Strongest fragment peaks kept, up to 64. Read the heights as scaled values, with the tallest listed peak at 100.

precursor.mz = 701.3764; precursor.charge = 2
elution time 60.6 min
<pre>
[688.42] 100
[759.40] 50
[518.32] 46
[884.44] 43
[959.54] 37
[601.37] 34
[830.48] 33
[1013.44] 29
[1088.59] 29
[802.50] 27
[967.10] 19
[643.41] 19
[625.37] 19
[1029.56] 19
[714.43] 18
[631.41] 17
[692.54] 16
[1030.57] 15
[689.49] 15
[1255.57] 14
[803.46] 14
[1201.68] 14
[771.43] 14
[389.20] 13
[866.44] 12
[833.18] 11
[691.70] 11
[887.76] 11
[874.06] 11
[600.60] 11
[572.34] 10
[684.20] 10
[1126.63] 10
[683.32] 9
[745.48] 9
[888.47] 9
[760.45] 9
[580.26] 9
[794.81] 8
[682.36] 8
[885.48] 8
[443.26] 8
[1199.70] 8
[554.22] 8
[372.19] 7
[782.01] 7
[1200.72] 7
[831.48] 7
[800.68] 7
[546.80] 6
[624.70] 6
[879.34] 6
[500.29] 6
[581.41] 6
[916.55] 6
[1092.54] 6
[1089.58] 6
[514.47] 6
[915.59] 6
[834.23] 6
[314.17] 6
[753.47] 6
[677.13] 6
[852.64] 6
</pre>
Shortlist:
1) SLLEEAAGLEIEK: 0.99
PTMs: none; Molecular formula: C61H104N14O23; Calculated mass: 1400.7399 Da; Intensity explained: 68%; Bonds covered: 11 of 12; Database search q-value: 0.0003; Observed mass: 1400.738 Da; Residues the ladder does not order: S1-L2
Fragment ions:
| m/z | ion |
|---|---|
| 314.17 | b3 |
| 372.19 | y3-NH3 |
| 389.20 | y3 |
| 443.26 | b4 |
| 500.29 | y4-H2O |
| 518.32 | y4 |
| 554.22 | b5-H2O |
| 572.34 | b5 |
| 601.37 | y11++ |
| 625.37 | b6-H2O |
| 631.41 | y5 |
| 643.41 | b6 |
| 688.42 | y6 |
| 689.49 | y6 isotope |
| 692.54 | precursor-H2O++ |
| 714.43 | b7 |
| 753.47 | b8-H2O |
| 759.40 | y7 |
| 760.45 | y7 isotope |
| 771.43 | b8 |
| 830.48 | y8 |
| 831.48 | y8 isotope |
| 866.44 | b9-H2O |
| 884.44 | b9 |
| 885.48 | b9 isotope |
| 959.54 | y9 |
| 1013.44 | b10 |
| 1088.59 | y10 |
| 1089.58 | y10 isotope |
| 1126.63 | b11 |
| 1201.68 | y11 |
| 1255.57 | b12 |

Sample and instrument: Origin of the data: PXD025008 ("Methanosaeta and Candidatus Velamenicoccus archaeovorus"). The sample: run type: fraction series; organism: Methanosaeta and Candidatus Velamenicoccus archaeovorus (enrichment culture); material: cells; medium: methanogenic medium with limonene as carbon source; fraction: gel slice 10. Protease used: trypsin. The measurements used LTQ Orbitrap Velos as the mass spectrometer and CID for fragmentation. Fragments were measured at unit resolution, so match them within 0.5 m/z.